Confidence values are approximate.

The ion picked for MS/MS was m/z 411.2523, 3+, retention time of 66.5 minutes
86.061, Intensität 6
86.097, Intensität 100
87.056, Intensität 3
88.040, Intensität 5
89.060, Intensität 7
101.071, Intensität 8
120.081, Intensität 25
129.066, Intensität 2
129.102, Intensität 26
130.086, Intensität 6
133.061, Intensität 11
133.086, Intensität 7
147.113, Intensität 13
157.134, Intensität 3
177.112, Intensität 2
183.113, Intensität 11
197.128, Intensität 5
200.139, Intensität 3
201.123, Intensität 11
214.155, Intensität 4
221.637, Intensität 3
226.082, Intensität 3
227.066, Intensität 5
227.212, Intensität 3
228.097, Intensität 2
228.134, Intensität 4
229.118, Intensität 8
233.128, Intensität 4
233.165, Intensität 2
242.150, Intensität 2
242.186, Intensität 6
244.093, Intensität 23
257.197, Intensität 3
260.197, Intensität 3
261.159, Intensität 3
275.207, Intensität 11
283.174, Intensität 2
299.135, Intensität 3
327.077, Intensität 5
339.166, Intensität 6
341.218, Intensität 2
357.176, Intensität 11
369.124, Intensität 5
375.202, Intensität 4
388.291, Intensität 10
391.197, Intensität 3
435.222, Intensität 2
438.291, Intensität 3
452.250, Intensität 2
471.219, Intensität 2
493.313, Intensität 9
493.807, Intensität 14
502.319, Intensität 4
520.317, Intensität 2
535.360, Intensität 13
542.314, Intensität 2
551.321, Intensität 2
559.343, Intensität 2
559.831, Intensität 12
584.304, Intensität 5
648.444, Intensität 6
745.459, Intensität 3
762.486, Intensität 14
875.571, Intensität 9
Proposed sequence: LDQINLFLKK
Certainty: 99%
Close rivals: none in contention
PTMs: none
Monoisotopic mass: 1230.7336 Da
Precursor mass error: +1.2 ppm
Protein's organism: Homo sapiens
Order not shown by the fragments: none
Peak annotations: imm. L/I (86.10) | imm. N (87.06) | imm. D (88.04) | imm. Q (101.07) | imm. F (120.08) | y1-H2O (129.10) | y1-NH3 (130.09) | y1 (147.11) | internal-IN-CO (200.14) | a2 (201.12) | internal-QI-CO (214.16) | internal-IN (228.13) | b2 (229.12) | internal-LF-CO (233.17) | internal-QI (242.15) | internal-LK (242.19) | internal-DQ (244.09) | y2-H2O (257.20) | internal-LF (261.16) | y2 (275.21) | b3-H2O (339.17) | internal-INL (341.22) | b3 (357.18) | internal-NLF (375.20) | y3 (388.29) | y7++ (438.29) | b4-H2O (452.25) | internal-DQIN (471.22) | y8-NH3++ (493.81) | y8++ (502.32) | y4 (535.36) | y9-NH3++ (551.32) | y9++ (559.83) | b5 (584.30) | y5 (648.44) | y6-NH3 (745.46) | y6 (762.49) | y7 (875.57)

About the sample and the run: The sample was prepared from Homo sapiens. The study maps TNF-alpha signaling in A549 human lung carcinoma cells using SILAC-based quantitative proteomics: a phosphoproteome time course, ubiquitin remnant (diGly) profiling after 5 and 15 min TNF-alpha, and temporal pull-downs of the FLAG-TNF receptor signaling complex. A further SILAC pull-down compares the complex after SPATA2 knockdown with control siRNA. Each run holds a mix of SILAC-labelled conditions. Experimental condition: strain: A549; material: cells; treatment: TNF-alpha; extract: FLAG-TNF receptor complex pull-down, in-gel digestion; method: SILAC labelling; fraction: 1. Protein digestion was performed with trypsin. Fragmentation | HCD.